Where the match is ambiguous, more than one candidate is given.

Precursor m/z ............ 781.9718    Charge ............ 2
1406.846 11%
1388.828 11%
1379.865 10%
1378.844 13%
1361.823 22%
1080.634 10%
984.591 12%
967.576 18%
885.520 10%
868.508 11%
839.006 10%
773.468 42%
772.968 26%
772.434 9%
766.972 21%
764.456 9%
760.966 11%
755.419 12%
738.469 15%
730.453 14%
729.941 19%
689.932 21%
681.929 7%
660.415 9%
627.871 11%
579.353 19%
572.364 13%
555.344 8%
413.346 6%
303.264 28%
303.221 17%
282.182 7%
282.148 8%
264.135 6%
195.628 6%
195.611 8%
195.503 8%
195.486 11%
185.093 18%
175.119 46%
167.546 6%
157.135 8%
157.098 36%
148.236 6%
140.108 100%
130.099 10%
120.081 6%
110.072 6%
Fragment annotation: 157.098 [a2], 175.119 [y1], 185.093 [b2], 264.135 [b3-H2O], 282.148 [b3], 555.344 [y4-NH3], 572.364 [y4], 579.353 [b5], 660.415 [b6-H2O], 689.932 [y11 2+], 729.941 [y12-NH3 2+], 738.469 [y12 2+], 755.419 [y6-NH3], 772.434 [y6], 772.968 [prec-H2O 2+], 773.468 [prec-NH3 2+], 868.508 [y7-NH3], 885.520 [y7], 967.576 [y8-NH3], 984.591 [y8], 1361.823 [y11-NH3], 1378.844 [y11], 1388.828 [b12]
Best candidate: SPPLK[Propionyl]VLAEQLRR [high, 90%]
Modified residues: propionylation on K5; Elemental formula: C70H123N21O19; Error: -0.9 ppm; Taxon: Homo sapiens; Observed mass: 1561.929 Da

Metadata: The biological source of the sample is Homo sapiens. Protease used: trypsin. Fragmentation: HCD; instrument: Q Exactive HF.